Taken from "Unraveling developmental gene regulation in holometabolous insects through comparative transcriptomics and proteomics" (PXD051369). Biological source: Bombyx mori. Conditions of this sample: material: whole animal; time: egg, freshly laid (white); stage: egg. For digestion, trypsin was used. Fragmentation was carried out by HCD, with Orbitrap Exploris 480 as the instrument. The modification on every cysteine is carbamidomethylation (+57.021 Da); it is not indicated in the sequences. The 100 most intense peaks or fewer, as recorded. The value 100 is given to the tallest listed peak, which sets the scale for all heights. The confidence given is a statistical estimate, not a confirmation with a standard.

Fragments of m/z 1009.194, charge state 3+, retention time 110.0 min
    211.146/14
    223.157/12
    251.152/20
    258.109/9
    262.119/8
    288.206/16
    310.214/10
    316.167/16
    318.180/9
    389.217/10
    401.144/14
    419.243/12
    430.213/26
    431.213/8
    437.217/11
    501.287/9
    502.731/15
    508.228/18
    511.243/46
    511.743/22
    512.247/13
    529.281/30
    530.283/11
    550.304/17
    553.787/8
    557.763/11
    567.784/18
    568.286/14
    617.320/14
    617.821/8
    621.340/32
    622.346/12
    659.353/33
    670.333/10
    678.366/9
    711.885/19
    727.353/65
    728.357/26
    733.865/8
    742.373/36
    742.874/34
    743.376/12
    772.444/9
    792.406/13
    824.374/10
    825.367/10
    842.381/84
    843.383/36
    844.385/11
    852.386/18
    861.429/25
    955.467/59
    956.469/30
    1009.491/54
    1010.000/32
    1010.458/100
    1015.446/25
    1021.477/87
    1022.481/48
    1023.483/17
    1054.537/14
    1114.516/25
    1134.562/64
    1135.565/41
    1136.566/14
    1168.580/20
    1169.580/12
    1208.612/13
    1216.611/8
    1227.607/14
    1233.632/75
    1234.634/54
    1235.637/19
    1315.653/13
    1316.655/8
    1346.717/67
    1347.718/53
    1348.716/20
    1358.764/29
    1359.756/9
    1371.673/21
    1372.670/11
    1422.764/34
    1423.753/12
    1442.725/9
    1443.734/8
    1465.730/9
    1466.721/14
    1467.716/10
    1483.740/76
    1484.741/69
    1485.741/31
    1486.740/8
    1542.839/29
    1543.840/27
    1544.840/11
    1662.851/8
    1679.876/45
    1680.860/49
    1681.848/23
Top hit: HLADLAGNNDIVLPVPAFNVIN(+0.98)GGSHAGNK
Match probability: 99%
Mods: deamidation on N22
Formula: C133H209N39O42
Intensity explained: 73%
Labelled peaks: 1021.477 is b10 | 842.381 is y9 | 1483.740 is y15 | 1233.632 is b12 | 1484.741 is y15 iso1 | 1346.717 is b13 | 727.353 is y8 | 1134.562 is b11 | 955.467 is y10 | 1234.634 is b12 iso1 | 1347.718 is b13 iso1 | 1022.481 is b10 iso1 | 511.243 is b10++ | 1679.876 is y17 | 1135.565 is b11 iso1 | 843.383 is y9 iso1 | 742.373 is y15++ | 742.874 is y15++ iso1 | 621.340 is b6 | 1485.741 is y15 iso2 | 529.281 is internal PAFNV | 956.469 is y10 iso1 | 1542.839 is b15 | 1543.840 is b15 iso1 | 430.213 is internal PAFN | 728.357 is y8 iso1 | 511.743 is b10++ iso1 | 251.152 is b2 | 1348.716 is b13 iso2 | 1168.580 is y12 | 1235.637 is b12 iso2 | 567.784 is b11++ | 1023.483 is b10 iso2 | 550.304 is b5 | 316.167 is internal PAF | 502.731 is b10-NH3++ | 617.320 is b12++ | 401.144 is internal GNND | 211.146 is internal LP | 1054.537 is y11 | 568.286 is b11++ iso1 | 1466.721 is y15-NH3 | 1136.566 is b11 iso2 | 1315.653 is y13 | 512.247 is b10++ iso2 | 792.406 is b8 | 743.376 is y15++ iso2 | 1169.580 is y12 iso1 | 223.157 is a2 | 622.346 is b6 iso1 | 1544.840 is b15 iso2 | 844.385 is y9 iso2 | 530.283 is internal PAFNV iso1 | 437.217 is b4 | 389.217 is y4 | 310.214 is internal VLP | 824.374 is y9-H2O | 1467.716 is y15-NH3 iso1 | 670.333 is y7 | 318.180 is y3 | 1465.730 is y15-H2O | 678.366 is b7 | 1486.740 is y15 iso3 | 1316.655 is y13 iso1 | 617.821 is b12++ iso1 | 1662.851 is y17-NH3 | 1216.611 is b12-NH3 | 262.119 is internal FN | 733.865 is y15-NH3++ | 431.213 is internal PAFN iso1